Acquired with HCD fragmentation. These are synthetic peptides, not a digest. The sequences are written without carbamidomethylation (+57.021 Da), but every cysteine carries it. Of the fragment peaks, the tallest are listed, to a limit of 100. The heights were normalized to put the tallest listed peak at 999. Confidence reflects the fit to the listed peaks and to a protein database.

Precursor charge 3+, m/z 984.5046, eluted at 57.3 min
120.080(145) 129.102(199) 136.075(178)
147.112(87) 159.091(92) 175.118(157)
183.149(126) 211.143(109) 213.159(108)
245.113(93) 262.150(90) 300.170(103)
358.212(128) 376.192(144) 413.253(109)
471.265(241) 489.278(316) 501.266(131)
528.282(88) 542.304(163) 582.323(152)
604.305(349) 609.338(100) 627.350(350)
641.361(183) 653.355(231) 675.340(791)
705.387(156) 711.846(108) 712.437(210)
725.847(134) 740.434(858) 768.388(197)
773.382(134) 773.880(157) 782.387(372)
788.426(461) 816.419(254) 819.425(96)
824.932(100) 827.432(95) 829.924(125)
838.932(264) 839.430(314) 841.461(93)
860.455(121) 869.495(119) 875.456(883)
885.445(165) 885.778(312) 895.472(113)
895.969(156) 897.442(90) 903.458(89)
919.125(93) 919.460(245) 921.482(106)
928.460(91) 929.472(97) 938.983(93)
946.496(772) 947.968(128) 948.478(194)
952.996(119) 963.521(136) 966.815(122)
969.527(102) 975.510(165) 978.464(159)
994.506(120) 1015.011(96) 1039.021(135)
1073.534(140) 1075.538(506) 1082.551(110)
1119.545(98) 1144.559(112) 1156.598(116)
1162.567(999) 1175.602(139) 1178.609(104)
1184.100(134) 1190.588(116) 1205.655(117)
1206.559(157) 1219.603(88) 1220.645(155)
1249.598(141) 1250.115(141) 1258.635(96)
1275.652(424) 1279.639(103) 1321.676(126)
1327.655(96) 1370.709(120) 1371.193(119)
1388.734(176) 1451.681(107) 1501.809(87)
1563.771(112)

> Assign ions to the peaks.
ion	m/z
y1 +R	175.12
y2 +S	262.15
y3 +N	376.19
y4 +L	489.28
y5 +D	604.31
y6 +A	675.34
y7 +L	788.43
y8 +S	875.46
y9 +A	946.50
y10 +E	1075.54
y11 +S	1162.57
y12 +L	1275.65
y13 +I	1388.73
y14 +L	1501.81
b5	582.32
b6 +A	653.36
b7 +Y	816.42
b8 +S	903.46
b10 +DT	1119.55
b11 +S	1206.56
b13^2+ +PF	725.85
b14 +L	1563.77
b14^2+	782.39
b15^2+ +I	838.93
b16^2+ +L	895.47
b17^2+ +S	938.98
b19^2+ +EA	1039.02
b20^2+ +S	1082.55
y4-H2O	471.27
y9-NH3	929.47
y11-H2O	1144.56
y12-NH3	1258.64
y13-H2O	1370.71
b8-H2O	885.45
b14-H2O^2+	773.38
b14-NH3^2+	773.88
b15-H2O^2+	829.92
b18-H2O^2+	994.51
b20-H2O^2+	1073.53
b24-H2O^2+	1279.64
int. PFL	358.21
F immonium	120.08
Y immonium	136.08
b15^2+ 13C	839.43
b16^2+ 13C	895.97

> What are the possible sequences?
PKDQIAYSDTSPFLILSEASLADLNSR, almost certain